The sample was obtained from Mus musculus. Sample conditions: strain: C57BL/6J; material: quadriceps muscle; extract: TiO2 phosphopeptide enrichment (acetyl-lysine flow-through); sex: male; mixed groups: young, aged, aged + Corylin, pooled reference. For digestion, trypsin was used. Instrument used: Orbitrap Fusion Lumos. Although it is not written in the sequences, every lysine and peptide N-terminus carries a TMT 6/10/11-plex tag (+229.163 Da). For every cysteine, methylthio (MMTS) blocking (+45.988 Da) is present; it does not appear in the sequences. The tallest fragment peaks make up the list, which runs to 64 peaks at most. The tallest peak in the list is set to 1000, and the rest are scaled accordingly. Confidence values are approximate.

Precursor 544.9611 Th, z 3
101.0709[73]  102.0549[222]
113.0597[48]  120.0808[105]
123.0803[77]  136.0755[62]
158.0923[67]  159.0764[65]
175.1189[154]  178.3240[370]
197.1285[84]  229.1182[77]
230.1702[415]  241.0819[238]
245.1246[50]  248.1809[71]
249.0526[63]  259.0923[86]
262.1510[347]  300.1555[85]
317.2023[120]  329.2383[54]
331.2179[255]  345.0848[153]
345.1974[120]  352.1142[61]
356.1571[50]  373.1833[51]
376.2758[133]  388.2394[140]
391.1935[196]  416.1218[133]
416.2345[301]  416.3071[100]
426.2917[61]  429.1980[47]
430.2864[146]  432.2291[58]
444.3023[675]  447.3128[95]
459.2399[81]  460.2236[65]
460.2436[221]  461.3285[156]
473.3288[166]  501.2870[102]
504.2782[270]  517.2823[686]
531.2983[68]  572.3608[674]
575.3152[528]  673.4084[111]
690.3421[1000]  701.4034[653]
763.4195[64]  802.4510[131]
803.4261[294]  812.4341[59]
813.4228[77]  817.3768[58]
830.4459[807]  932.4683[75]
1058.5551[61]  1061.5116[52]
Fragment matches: 175.1189 (y1 +R); 262.1510 (y2 +S); 391.1935 (y3 +E); 504.2782 (y4 +L); 575.3152 (y5 +A); 690.3421 (y6 +D); 803.4261 (y7 +I); 932.4683 (y8 +E); 1061.5116 (y9 +E); 331.2179 (b1 +T); 444.3023 (b2 +L); 572.3608 (b3 +Q); 701.4034 (b4 +E); 830.4459 (b5 +E); 1058.5551 (b7 +ID); 158.0923 (y1-NH3); 245.1246 (y2-NH3); 373.1833 (y3-H2O); 426.2917 (b2-H2O); 812.4341 (b5-H2O); 813.4228 (b5-NH3); 416.3071 (a2); 673.4084 (a4); 802.4510 (a5); 229.1182 (int ID); 241.0819 (int EE-H2O); 259.0923 (int EE); 300.1555 (int IDA); 429.1980 (int EIDA); 101.0709 (imm Q); 102.0549 (imm E); 230.1702 (cleaved tag)
Ranking:
1. TLQEEIDALESR [secure, 99%]
PTMs: only the fixed ones | Molecular formula: C66[13C]4H118N17[15N]O26 | Calculated monoisotopic mass: 1631.8569 Da | Precursor error: +2.8 ppm | Cleavages seen: 11 of 11 | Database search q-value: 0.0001 | From protein: Prefoldin subunit 4 (Pfdn4, Q3UWL8) | Residues: 93-104 | Precursor neutral mass: 1631.861 Da